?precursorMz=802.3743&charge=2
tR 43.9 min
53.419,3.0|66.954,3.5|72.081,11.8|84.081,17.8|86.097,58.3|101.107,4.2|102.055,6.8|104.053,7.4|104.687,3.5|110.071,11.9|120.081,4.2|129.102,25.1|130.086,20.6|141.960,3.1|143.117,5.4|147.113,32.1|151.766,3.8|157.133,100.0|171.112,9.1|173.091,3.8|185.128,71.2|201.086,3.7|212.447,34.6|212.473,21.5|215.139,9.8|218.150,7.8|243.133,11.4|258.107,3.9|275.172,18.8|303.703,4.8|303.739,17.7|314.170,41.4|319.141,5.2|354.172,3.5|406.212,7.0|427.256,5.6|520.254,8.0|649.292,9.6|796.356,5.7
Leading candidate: AIELEDHFENMGAK
Posterior probability: 99%
Other contenders: none in contention
Modified residues: none | Molecular formula: C69H106N18O24S | Calculated mass: 1602.7348 Da | Share of listed intensity explained: 77% | Backbone bonds with an ion: 10 of 13 | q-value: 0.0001 | Source protein: Chaperonin GroEL (groEL, A0A3F3GZF0) | Location: 58-71 | Order not shown by the fragments: A1-I2, E5-H7
Fragment annotation: immonium K-NH3 (84.081) | immonium L/I (86.097) | immonium K (101.107) | immonium E (102.055) | immonium M (104.053) | immonium H (110.071) | immonium F (120.081) | y1-H2O (129.102) | y1-NH3 (130.086) | y1 (147.113) | a2 (157.133) | b2 (185.128) | internal IE-CO (215.139) | y2 (218.150) | internal IE (243.133) | y3 (275.172) | b3 (314.170) | y4 (406.212) | b4 (427.256) | y5 (520.254) | y6 (649.292) | y7 (796.356)

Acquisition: Biological source: Fructobacillus tropaeoli. Conditions of this sample: strain: CRL 2034; material: cell-free extract; medium: MRSf; time: 24 h growth; extract: size-exclusion chromatography selenium peak fraction, trypsin digest. Cleaved with trypsin. Acquired on Q Exactive HF with HCD.